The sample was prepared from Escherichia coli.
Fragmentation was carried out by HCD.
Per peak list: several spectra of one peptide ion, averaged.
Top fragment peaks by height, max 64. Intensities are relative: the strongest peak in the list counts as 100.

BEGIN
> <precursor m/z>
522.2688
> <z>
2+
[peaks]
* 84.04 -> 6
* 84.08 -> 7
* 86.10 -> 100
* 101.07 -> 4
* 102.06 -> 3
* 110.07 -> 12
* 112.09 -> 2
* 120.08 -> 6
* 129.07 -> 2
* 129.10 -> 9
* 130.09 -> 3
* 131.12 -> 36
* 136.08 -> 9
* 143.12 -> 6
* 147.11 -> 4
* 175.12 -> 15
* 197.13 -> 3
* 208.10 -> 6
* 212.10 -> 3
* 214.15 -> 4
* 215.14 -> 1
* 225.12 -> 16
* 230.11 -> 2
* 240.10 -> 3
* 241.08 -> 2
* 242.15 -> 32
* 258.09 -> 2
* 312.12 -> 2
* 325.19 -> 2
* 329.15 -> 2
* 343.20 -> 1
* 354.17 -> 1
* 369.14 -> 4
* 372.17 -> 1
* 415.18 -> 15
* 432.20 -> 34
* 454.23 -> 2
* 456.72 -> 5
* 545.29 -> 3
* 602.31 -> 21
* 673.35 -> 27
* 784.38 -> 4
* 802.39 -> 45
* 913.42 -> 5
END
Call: LQEAGIPC[+57.0215]R [99%]
Modified residues: carbamidomethylation on C8 | Calculated mass: 1042.5230 Da | Backbone bonds with an ion: 6 of 8 | Organism: Escherichia coli
Annotation: 175.12 y1 +R; 432.20 y3 +PC[+57.0215]; 545.29 y4 +I; 602.31 y5 +G; 673.35 y6 +A; 802.39 y7 +E; 242.15 b2 +LQ; 415.18 y3-NH3; 784.38 y7-H2O; 913.42 y8-NH3; 456.72 y8-H2O^2+; 225.12 b2-NH3; 354.17 b3-NH3; 214.15 a2; 343.20 a3; 129.07 int(AG); 258.09 int(PC[+57.0215]); 329.15 int(QEA); 84.04 imm E-H2O; 86.10 imm L/I; 101.07 imm Q; 102.06 imm E; 112.09 imm R-NH3